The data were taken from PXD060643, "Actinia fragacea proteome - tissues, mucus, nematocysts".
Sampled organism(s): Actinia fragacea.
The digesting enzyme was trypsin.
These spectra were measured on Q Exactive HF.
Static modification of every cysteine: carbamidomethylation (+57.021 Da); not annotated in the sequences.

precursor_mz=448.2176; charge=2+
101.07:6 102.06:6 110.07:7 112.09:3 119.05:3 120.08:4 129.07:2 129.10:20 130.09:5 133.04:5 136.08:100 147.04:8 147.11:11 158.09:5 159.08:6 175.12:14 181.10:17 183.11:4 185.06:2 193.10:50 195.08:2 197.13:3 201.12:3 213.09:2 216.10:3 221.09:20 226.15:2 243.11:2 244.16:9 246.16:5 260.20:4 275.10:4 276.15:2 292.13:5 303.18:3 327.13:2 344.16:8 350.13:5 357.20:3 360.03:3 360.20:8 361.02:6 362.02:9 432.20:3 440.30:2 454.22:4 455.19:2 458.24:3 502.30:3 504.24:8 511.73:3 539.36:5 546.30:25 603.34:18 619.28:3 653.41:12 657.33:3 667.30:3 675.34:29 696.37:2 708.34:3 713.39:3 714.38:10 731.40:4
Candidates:
  GYEVSGQR 95%
Chemical formula: C37H58N12O14 | Monoisotopic mass: 894.4195 Da | Error: +1.2 ppm | Bond coverage: 5 of 7 | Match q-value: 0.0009 | Source protein: Fibulin-1-like (LOC116290614, A0A6P8HD15) | Protein positions: 307-314 | Neutral mass: 894.421 Da | Order not fixed by the main ion series: G1-Y2, V4-S5
Fragment assignments:
ion	m/z
y1	175.12
y2	303.18
y3	360.20
y5	546.30
y6	675.34
b2	221.09
b3	350.13
y1-NH3	158.09
y6-H2O	657.33
a2	193.10
immonium Q	101.07
immonium E	102.06
immonium R-NH3	112.09
immonium Y	136.08